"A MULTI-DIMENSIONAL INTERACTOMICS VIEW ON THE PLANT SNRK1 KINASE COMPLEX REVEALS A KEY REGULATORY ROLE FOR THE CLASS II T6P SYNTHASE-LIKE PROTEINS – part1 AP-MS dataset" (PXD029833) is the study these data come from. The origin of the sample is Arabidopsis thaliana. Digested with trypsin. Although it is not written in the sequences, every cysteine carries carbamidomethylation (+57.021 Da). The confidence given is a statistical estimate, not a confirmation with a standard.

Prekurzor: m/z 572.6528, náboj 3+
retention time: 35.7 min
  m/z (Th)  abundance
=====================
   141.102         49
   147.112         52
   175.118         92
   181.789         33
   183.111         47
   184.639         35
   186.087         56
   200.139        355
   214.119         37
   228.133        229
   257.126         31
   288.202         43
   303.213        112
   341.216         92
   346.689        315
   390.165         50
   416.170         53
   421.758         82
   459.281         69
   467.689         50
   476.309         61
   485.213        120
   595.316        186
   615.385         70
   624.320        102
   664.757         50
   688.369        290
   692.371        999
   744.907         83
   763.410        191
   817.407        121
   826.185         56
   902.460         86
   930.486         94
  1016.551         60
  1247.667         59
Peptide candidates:
* NLIKEVAGQAPYEKR - confident, 99%
Modifications: none
Bonds covered: 8 of 14
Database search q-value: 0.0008
Neutral mass: 1714.937 Da
Residues whose order the peaks leave open: N1-L2, E5-Q9, Y12-E13
Ions assigned:
* 692.371 = y5
* 200.139 = a2
* 346.689 = y5²⁺
* 688.369 = y12²⁺
* 228.133 = b2
* 763.410 = y6
* 595.316 = y4
* 303.213 = y2
* 624.320 = y11²⁺
* 930.486 = y8-H2O
* 341.216 = b3
* 175.118 = y1
* 744.907 = y13²⁺
* 186.087 = int GQ
* 390.165 = int PYE